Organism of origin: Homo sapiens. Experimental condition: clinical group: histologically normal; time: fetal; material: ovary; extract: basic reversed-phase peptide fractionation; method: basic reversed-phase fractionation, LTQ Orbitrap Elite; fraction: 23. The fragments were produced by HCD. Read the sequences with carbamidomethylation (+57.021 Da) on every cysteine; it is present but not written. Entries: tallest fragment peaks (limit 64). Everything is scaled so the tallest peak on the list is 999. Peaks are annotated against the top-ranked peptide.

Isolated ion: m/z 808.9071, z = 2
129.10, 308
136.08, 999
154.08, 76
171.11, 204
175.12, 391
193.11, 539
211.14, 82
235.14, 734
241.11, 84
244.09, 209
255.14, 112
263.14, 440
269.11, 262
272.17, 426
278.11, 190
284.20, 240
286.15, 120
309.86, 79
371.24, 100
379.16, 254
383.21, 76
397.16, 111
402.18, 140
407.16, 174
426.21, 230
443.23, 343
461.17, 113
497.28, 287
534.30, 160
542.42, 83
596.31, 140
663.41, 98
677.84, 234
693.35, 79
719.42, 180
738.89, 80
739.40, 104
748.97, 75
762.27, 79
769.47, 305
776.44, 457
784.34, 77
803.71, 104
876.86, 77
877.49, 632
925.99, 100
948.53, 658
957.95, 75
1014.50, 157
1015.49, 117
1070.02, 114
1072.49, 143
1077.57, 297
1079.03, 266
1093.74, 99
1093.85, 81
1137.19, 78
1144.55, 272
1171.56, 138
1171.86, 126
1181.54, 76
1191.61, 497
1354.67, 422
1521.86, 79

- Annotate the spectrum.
  136.08 imm Y, 175.12 y1, 235.14 a2, 244.09 internal-NE, 255.14 y2-17, 263.14 b2, 272.17 y2, 278.11 internal-YN, 371.24 y3, 407.16 internal-YNE, 426.21 b3, 534.30 y4, 596.31 y11^2, 677.84 y12^2, 719.42 y6, 776.44 y7, 877.49 y8, 948.53 y9, 1077.57 y10, 1191.61 y11, 1354.67 y12

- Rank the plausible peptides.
  VYYNEATGGKYVPR (confidence 0.99)